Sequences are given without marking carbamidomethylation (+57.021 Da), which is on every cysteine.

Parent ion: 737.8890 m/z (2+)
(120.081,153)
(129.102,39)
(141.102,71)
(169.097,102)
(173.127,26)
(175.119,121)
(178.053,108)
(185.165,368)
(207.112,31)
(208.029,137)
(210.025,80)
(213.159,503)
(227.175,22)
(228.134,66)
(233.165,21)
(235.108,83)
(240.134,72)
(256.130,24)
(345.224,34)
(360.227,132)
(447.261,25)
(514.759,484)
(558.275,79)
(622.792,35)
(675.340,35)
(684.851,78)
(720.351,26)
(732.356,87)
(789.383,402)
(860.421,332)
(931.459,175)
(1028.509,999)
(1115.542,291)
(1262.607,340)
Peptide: IVFSPAAGGSNEAVR
Probability: 99%
Modified residues: none
Precursor error: +4.0 ppm
Explained intensity: 89%
Backbone bonds with an ion: 10 of 14
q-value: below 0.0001
Protein match: O-phosphoserine sulfhydrylase (RAM_39620, A0A9R0UCZ9)
Location: 113-127
Organism: Amycolatopsis mediterranei
Order not fixed by the main ion series: I1-V2, S10-E12, A13-V14
Peak labels: y11 1028.509, b2 213.159, y11^2+ 514.759, y8 789.383, a2 185.165, y13 1262.607, y9 860.421, y12 1115.542, y10 931.459, imm F 120.081, b3 360.227, y1 175.119, PA internal 169.097, y7 732.356, FS internal 235.108, y12^2+ 558.275, PAA internal 240.134, PA-CO internal 141.102, y6 675.340, y3 345.224, FS-CO internal 207.112, b4 447.261, SPA internal 256.130

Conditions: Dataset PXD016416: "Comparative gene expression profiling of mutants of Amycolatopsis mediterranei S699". Organism of origin: Amycolatopsis mediterranei S699. Sample details: material: cells. Protein cleavage by trypsin. Mass spectrometer used: Q Exactive.